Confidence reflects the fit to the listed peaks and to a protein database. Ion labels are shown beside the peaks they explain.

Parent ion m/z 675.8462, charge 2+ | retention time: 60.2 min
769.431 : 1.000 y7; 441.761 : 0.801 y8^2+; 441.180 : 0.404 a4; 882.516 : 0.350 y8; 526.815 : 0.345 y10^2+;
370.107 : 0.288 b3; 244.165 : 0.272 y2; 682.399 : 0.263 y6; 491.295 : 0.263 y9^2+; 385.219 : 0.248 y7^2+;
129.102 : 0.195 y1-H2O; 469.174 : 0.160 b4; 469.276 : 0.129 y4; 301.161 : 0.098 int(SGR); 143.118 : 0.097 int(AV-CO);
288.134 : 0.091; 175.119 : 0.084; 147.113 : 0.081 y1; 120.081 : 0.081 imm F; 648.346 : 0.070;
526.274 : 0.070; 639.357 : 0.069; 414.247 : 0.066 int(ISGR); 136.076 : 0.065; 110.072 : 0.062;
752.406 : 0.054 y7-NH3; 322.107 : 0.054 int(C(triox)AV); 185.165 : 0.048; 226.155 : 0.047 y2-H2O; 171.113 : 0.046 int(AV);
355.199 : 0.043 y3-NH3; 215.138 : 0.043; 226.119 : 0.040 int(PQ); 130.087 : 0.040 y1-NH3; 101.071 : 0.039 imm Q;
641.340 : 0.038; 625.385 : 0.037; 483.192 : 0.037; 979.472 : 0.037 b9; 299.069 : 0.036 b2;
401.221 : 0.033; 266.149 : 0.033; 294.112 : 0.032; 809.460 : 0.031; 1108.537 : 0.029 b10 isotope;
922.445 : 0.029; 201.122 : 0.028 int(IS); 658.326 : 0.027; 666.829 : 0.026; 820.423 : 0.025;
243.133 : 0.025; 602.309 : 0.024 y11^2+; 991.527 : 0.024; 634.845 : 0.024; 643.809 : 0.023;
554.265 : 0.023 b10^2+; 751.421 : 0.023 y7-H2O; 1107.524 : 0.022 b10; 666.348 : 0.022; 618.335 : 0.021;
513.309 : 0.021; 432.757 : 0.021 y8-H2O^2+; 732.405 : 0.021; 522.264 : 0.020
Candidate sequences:
- FC(triox)AVISGRPQPK [0.90]
Modified residues: trioxidation on C2 | Molecular formula: C58H95N17O18S | Theoretical neutral mass: 1349.6762 Da | Explained intensity: 83% | Bond coverage: 10 of 11 | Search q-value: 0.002 | Protein: Titin (Ttn, A2ASS6) | Organism: Mus musculus | Precursor neutral mass: 1349.678 Da | Stretches of unproven order: G7-R8

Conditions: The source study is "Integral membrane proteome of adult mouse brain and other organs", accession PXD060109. Sampled organism(s): Mus musculus. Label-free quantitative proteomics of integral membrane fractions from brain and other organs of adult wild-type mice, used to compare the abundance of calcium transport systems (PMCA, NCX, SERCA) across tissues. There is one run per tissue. Conditions of this sample: genotype: wild type; material: skeletal muscle; extract: integral membrane fraction (carbonate-extracted); time: adult. The digesting enzyme was trypsin.